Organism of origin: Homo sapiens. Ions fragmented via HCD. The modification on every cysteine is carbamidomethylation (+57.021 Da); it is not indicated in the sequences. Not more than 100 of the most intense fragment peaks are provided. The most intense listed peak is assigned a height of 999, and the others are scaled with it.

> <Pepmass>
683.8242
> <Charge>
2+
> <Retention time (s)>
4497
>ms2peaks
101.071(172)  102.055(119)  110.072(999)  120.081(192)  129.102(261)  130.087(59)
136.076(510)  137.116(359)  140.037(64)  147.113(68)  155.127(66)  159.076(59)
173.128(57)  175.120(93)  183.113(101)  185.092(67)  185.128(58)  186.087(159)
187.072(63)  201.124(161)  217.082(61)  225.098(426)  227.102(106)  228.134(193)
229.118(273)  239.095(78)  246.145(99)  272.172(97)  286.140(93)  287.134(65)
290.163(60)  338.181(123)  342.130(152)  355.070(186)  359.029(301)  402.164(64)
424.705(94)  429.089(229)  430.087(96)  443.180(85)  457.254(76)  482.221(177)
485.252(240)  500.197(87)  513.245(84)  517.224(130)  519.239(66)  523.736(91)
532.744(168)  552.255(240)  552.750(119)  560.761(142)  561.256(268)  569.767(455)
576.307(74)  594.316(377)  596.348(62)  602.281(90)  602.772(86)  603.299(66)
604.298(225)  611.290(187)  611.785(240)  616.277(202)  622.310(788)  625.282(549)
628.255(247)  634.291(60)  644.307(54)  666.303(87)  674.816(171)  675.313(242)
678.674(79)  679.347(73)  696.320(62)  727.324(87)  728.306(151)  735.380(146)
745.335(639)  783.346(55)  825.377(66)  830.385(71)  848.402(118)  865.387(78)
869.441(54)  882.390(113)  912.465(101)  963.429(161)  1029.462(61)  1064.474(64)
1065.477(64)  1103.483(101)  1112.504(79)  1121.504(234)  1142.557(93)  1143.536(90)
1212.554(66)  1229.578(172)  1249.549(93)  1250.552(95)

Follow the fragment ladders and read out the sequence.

The neutral mass calculated from the precursor m/z 683.8242 and charge 2+ is 1365.634 Da.

y ions read from the C-terminal end; the starting point is water plus a proton (19.018):
y2 246.145: +227.127 = a mass that would fit A + R, or L/I + N, or Q + V
y? 519.239: +273.094 = a mass that would fit S + W
y? 745.335: +226.096 = a mass that would fit E + P
y? 882.390: +137.055 = H
y? 1029.462: +147.072 = F
y? 1142.557: +113.095 = L/I
y? 1229.578: +87.021 = S
Beyond the last y ion, up to the whole peptide (MH+): 137.06 = H

The b ions, taken from the N-terminus, build up from a proton (1.007):
b2 225.098: +224.091 = a mass that would fit H + S
b3 338.181: +113.083 = L/I
b4 485.252: +147.071 = F
b5 622.310: +137.058 = H
b7 848.402: +226.092 = a mass that would fit E + P
b8 963.429: +115.027 = D
b9 1064.474: +101.045 = T
b10 1121.504: +57.030 = G
b11 1249.549: +128.045 = Q
Step from the last b ion to MH+ less water: 99.08 = V

That gives HSLFH(226.092 Da)DTGQV; these steps do not settle the rest. I and L are not distinguished.

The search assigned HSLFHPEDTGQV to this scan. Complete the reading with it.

226.092 = PE (calculated 226.095)
Peptide mass: 1365.631 Da (calculated).

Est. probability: 99%
Fragment ions: {"110.072": "imm. H", "622.310": "b5", "745.335": "y7", "625.282": "b11^2+", "225.098": "b2", "594.316": "a5", "229.118": "y2-NH3", "561.256": "b10^2+", "628.255": "int. PEDTGQ", "675.313": "prec-NH3^2+", "485.252": "b4", "552.255": "b10-H2O^2+", "1121.504": "b10", "604.298": "b5-H2O", "616.277": "b11-H2O^2+", "228.134": "y2-H2O", "120.081": "imm. F", "482.221": "b8^2+", "101.071": "imm. Q", "1229.578": "y11", "674.816": "prec-H2O^2+", "532.744": "b9^2+", "963.429": "b8", "201.124": "int. SL", "186.087": "int. GQ", "342.130": "int. PED", "728.306": "y7-NH3", "338.181": "b3", "102.055": "imm. E", "848.402": "b7", "882.390": "y8", "227.102": "int. PE", "183.113": "int. SL-H2O", "1103.483": "b10-H2O", "246.145": "y2", "1250.552": "b11 iso1", "424.705": "b7^2+", "1142.557": "y10", "1249.549": "b11", "286.140": "y3-NH3", "523.736": "b9-H2O^2+", "727.324": "y7-H2O", "500.197": "int. PEDTG", "443.180": "int. PEDT", "457.254": "a4", "830.385": "b7-H2O", "519.239": "y5", "1212.554": "y11-NH3", "287.134": "int. TGQ", "1065.477": "b9 iso1", "402.164": "int. DTGQ", "1064.474": "b9", "217.082": "int. DT", "1029.462": "y9", "159.076": "int. TG", "173.128": "int. SL-CO"}